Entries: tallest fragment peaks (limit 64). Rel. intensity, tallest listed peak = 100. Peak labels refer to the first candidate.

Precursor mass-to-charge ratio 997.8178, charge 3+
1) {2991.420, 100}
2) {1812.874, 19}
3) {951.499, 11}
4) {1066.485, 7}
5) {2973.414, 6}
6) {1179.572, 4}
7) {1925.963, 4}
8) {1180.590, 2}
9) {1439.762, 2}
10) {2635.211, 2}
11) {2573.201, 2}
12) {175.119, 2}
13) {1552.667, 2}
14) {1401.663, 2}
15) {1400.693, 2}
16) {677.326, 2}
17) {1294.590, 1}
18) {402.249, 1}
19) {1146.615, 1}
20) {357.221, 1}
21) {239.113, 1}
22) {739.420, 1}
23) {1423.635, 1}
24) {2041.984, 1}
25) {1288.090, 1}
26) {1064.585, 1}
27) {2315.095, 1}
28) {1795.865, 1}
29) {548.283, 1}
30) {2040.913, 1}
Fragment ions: y1 at 175.119; y4 at 548.283; y5 at 677.326; y8 at 1066.485; y9 at 1179.572; y10 at 1294.590; y11 at 1423.635; y12 at 1552.667; y21 at 2635.211; b3 at 357.221; b6 at 739.420; b8 at 951.499; b9 at 1064.585; b12 at 1439.762; b15 at 1812.874; b16 at 1925.963; b19 at 2315.095; b21 at 2573.201; b10-NH3 at 1146.615; b15-NH3 at 1795.865; prec at 2991.420
Top hit: LSRPERPDLVFEEEDLPYEEEIMR, 0.99
PTMs: none; Elemental formula: C131H203N33O45S; Theoretical neutral mass: 2990.4332 Da; Error: -0.5 ppm; Explained intensity: 90%; Backbone bonds with an ion: 13 of 23; Protein: Pre-mRNA-splicing factor SYF1 (XAB2, Q9HCS7); Protein positions: 7-30; Organism: Homo sapiens; Precursor neutral mass: 2990.432 Da; Residues the ladder does not order: L1-R3, P4-R6, P7-D8, V10-E12, P17-E19, I22-M23

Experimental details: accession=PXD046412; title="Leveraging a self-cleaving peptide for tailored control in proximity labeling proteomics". Organism: Homo sapiens. Sample details: material: cells; extract: streptavidin pull-down of biotinylated proteins. Protease used: trypsin. The instrument used was Q Exactive HF. The software merged each recognised isotope cluster into one peak at charge 1.